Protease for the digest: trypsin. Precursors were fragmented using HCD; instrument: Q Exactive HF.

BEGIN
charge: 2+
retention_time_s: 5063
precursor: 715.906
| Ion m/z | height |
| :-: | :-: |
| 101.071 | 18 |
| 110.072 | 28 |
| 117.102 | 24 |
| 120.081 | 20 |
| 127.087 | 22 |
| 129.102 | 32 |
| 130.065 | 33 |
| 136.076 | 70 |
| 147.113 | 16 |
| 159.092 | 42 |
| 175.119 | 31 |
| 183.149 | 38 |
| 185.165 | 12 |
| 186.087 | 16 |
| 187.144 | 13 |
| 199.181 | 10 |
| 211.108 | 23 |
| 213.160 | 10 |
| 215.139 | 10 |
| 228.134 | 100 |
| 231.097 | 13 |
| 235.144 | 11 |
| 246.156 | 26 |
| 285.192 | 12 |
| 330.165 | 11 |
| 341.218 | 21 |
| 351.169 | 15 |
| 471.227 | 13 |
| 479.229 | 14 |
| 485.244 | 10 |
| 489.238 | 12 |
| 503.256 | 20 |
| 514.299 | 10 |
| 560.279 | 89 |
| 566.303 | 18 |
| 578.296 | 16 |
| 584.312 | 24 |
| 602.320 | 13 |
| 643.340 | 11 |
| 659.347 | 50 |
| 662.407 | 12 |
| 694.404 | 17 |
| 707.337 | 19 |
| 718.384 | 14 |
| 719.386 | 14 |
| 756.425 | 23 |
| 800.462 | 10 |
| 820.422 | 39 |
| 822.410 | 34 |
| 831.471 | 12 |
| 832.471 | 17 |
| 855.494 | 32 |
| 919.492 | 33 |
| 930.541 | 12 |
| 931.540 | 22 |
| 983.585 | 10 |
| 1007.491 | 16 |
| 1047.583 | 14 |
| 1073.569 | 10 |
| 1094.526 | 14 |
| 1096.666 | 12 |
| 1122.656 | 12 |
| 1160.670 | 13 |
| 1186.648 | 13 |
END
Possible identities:
* VQLK[Carbamyl]VLEVQGM[Oxidation]K [high, 90%]
Mods: carbamylation on K4 and oxidation on M11
Formula: C62H111N17O19S
Monoisotopic mass: 1429.7963 Da
Explained intensity: 32%
Measured neutral mass: 1429.797 Da
Order taken from the database: V1-Q2, G10-M11
Peaks accounted for:
* 101.07 = imm. Q
* 129.10 = y1-H2O
* 147.11 = y1
* 211.11 = b2-NH3
* 228.13 = b2
* 341.22 = b3
* 351.17 = y3
* 479.23 = y4
* 514.30 = y5-CH4SO
* 578.30 = y5
* 643.34 = y6-CH4SO
* 707.34 = y6
* 756.43 = y7-CH4SO
* 820.42 = y7
* 855.49 = y8-CH4SO
* 919.49 = y8
* 1073.57 = y9-NH3
* 1186.65 = y10-NH3